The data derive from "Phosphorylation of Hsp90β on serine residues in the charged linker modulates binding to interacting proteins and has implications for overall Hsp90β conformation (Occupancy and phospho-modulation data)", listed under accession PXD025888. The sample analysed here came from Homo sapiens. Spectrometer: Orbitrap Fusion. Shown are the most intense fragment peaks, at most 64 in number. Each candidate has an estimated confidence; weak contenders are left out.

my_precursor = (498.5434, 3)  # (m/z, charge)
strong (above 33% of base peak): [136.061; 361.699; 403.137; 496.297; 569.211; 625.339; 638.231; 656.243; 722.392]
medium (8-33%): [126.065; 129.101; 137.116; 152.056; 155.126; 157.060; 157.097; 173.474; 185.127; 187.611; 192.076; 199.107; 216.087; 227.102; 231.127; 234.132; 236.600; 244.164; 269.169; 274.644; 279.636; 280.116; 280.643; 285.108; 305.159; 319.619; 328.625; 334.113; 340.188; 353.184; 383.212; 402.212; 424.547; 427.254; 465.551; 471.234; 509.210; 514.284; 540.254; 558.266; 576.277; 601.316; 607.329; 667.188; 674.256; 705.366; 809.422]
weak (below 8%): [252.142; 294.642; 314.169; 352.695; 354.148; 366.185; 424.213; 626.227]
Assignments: y1-18 137.12, y1 155.13, y2-17 252.14, y2 269.17, b2 334.11, internal PEL 340.19, y6-18^2 352.70, y6-17^2 353.18, y6^2 361.70, y3-17 366.19, y3 383.21, b3-98 403.14, y4 496.30, y5-18 607.33, y5 625.34, b5-18 667.19, b6-98 674.26, y6-17 705.37, y6 722.39, y7 809.42
Candidate peptides:
1. S[Phospho]R[Label:13C(6)15N(4)]S[Phospho]PSSPELNNK[Label:13C(6)15N(2)]	0.98
PTMs: phosphorylation on S1, a heavy SILAC label on R2, phosphorylation on S3 and a heavy SILAC label on K12; Calculated mass: 1492.6079 Da; Matched intensity: 43%; Bond coverage: 8 of 11; Neutral mass: 1492.608 Da